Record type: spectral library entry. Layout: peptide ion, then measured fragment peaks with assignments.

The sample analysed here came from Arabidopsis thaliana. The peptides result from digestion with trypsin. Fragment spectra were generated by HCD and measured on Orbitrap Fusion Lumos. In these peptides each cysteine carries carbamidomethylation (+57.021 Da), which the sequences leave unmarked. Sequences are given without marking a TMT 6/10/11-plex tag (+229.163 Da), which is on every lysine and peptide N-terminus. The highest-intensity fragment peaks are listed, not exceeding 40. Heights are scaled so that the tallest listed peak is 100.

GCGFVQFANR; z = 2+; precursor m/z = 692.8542
110.071:10  120.081:9 [Imm-F]  175.119:13 [y1]  178.307:32  178.317:13
230.171:47 [cleaved tag]  235.119:10  287.193:6 [b1]  303.224:5  331.219:61
359.215:6  376.277:14  402.292:16  430.287:100  473.330:22
523.345:19  547.294:5  564.357:8  623.319:5 [a4]  638.889:15
651.314:22 [b4]  670.382:5  684.347:14 [p-NH3 2+]  725.404:6  736.404:6
742.362:29  750.381:16 [b5]  862.437:14  878.441:22 [b6]  911.483:16
932.580:6  970.505:6  1025.506:5 [b7]  1026.571:5  1155.531:5
1210.577:6  1226.575:13  1227.581:19  1228.581:21  1230.592:23
Confidence: confident, 99%

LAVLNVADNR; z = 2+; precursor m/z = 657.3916
158.092:4 [y1-NH3]  175.119:20 [y1]  178.304:7  178.314:23  188.160:4
230.170:42 [cleaved tag]  255.110:3  272.136:18 [y2-NH3]  289.143:3  289.162:100 [y2]
315.260:16 [a1]  343.255:24 [b1]  376.276:8  386.297:5 [a2]  414.292:29 [b2]
481.829:6  485.367:4 [a3]  513.361:32 [b3]  544.337:4  626.445:18 [b4]
648.389:3 [p-H2O 2+]  648.882:17 [p-NH3 2+]  688.336:4 [y6]  740.487:35 [b5]  797.445:4
801.421:16 [y7]  819.972:4  839.554:13 [b6]  870.498:3  900.492:14 [y8]
906.016:8  906.516:13  910.591:7 [b7]  971.526:31 [y9]  1025.619:39 [b8]
1084.608:10  1139.635:6  1155.647:14  1156.647:31  1157.650:32
Confidence: confident, 99%

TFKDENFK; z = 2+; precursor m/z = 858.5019
155.126:6  175.156:6  176.160:7  178.305:17  178.315:22
188.160:8  230.171:100 [cleaved tag]  331.219:12 [b1]  376.277:34 [y1]  475.791:9 [b4 2+]
478.287:7 [b2]  523.346:14 [y2]  637.390:13 [y3]  693.398:9 [y7 2+]  766.433:35 [y4]
779.939:10  782.274:25  825.442:6  826.451:18  835.548:9 [b3]
836.489:7  849.501:22 [p-H2O 2+]  850.391:16  881.460:11 [y5]  935.523:20
950.576:52 [b4]  1072.535:6  1079.620:14 [b5]  1193.663:13 [b6]  1312.732:9 [a7]
1340.735:8 [b7]  1359.532:11  1486.835:12  1487.844:15  1541.859:18
1542.633:7  1557.872:27  1558.660:8  1558.878:90  1559.661:24
Confidence: confident, 99%

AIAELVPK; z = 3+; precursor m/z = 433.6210
110.071:2  120.081:11  136.076:4  175.157:3  178.308:8
230.171:49 [cleaved tag]  237.168:32 [y2 2+]  273.213:2 [a1]  275.172:3  277.171:3
287.192:5  301.208:8 [b1]  344.977:4  346.976:3  361.027:6
363.025:12  376.277:43 [y1]  377.240:2  386.297:2 [a2]  393.739:7
405.769:15  414.293:10 [b2]  415.290:4  416.039:3  442.323:3
472.327:5  473.330:100 [y2]  485.330:17 [b3]  515.304:3  555.408:3
572.344:3  586.377:10 [a4]  591.335:2  600.338:5  613.370:6
614.372:99 [b4]  699.462:6 [a5]  726.457:2  727.456:42 [b5]  826.525:3 [b6]
Confidence: confident, 99%

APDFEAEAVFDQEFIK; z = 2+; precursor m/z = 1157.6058
176.160:6  178.305:6  178.314:13  188.160:8  213.087:9 [int. PD]
230.170:100 [cleaved tag]  273.213:45 [a1]  301.208:68 [b1]  360.156:7 [int. PDF]  376.277:67 [y1]
489.199:10 [int. PDFE]  489.361:26 [y2]  513.288:66 [b3]  530.763:5  560.236:7 [int. PDFEA]
636.430:28 [y3]  660.356:9 [b4]  689.279:10 [int. PDFEAE]  760.317:14  761.405:10 [a5]
765.472:13 [y4]  789.400:28 [b5]  860.437:13 [b6]  875.518:5 [y5-H2O]  876.504:12 [y5-NH3]
893.531:31 [y5]  961.484:7 [a7]  989.479:29 [b7]  1008.557:15 [y6]  1060.517:32 [b8]
1155.626:25 [y7]  1159.584:20 [b9]  1254.694:10 [y8]  1306.651:8 [b10]  1325.731:12 [y9]
1421.681:13 [b11]  1422.682:13 [b11 13C]  1454.772:5 [y10]  1525.809:7 [y11]  1802.927:6
Confidence: confident, 99%

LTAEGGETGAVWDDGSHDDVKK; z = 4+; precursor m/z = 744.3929
110.071:23 [Imm-H]  159.092:13 [Imm-W]  178.308:28  230.171:31 [cleaved tag]  248.181:21
262.152:13  376.277:38 [y1]  458.283:14  474.320:11 [y4 2+]  485.758:22
514.269:29  587.309:19 [y11 3+]  600.364:13 [y6 2+]  604.316:18  631.344:13
644.384:22 [b4]  665.687:14  672.392:33 [y8 2+]  701.404:12 [b5]  716.435:23
729.904:31 [y9 2+]  740.140:15 [p-NH3 4+]  740.390:18 [p-NH3 4+ 13C]  758.426:22 [b6]  767.379:22
787.417:51 [y10 2+]  794.429:12  872.474:36  880.459:100 [y11 2+]  887.470:29 [b7]
929.496:53  963.503:11  981.513:22  994.021:14 [y14 2+]  998.025:14
1030.627:13  1045.541:21 [b9]  1116.575:36 [b10]  1215.644:14 [b11]  1225.524:11
Confidence: confident, 99%